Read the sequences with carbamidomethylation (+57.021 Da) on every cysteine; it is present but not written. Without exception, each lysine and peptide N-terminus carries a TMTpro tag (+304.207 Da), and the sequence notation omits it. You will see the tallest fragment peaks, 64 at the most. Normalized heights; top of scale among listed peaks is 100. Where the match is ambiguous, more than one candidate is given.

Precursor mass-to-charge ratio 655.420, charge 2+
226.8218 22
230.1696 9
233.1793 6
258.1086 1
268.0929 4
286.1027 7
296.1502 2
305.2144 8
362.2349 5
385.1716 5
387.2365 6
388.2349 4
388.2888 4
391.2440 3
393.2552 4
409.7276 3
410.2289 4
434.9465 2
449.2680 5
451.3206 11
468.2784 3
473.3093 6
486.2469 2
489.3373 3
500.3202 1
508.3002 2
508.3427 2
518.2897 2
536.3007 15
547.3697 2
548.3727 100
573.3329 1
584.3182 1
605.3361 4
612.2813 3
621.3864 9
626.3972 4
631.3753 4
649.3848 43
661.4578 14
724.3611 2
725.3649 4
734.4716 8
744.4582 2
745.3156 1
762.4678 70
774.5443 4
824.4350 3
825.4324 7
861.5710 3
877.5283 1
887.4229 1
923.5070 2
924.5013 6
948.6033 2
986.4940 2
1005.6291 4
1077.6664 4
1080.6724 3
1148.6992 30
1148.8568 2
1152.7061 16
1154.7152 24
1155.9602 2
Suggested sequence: GSSLLPK
ID confidence: 99%
PTMs: only the fixed ones
Formula: C47[13C]14H106N10[15N]4O16
Intensity explained: 57%
Cleavages seen: 6 of 6
Annotated peaks:
226.8218 22 none
230.1696 9 none
233.1793 6 none
258.1086 1 none
268.0929 4 none
286.1027 7 none
296.1502 2 none
305.2144 8 cleaved tag
362.2349 5 b1
385.1716 5 none
387.2365 6 none
388.2349 4 none
388.2888 4 none
391.2440 3 none
393.2552 4 none
409.7276 3 none
410.2289 4 none
434.9465 2 none
449.2680 5 b2
451.3206 11 y1
468.2784 3 none
473.3093 6 none
486.2469 2 none
489.3373 3 none
500.3202 1 none
508.3002 2 a3
508.3427 2 none
518.2897 2 b3-H2O
536.3007 15 b3
547.3697 2 none
548.3727 100 y2
573.3329 1 none
584.3182 1 none
605.3361 4 none
612.2813 3 none
621.3864 9 a4
626.3972 4 none
631.3753 4 b4-H2O
649.3848 43 b4
661.4578 14 y3
724.3611 2 none
725.3649 4 none
734.4716 8 a5
744.4582 2 b5-H2O
745.3156 1 none
762.4678 70 b5
774.5443 4 y4
824.4350 3 none
825.4324 7 none
861.5710 3 y5
877.5283 1 none
887.4229 1 none
923.5070 2 none
924.5013 6 none
948.6033 2 y6
986.4940 2 none
1005.6291 4 none
1077.6664 4 none
1080.6724 3 none
1148.6992 30 none
1148.8568 2 none
1152.7061 16 none
1154.7152 24 none
1155.9602 2 none

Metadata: The sample was digested using trypsin. The instrument was Orbitrap Fusion Lumos.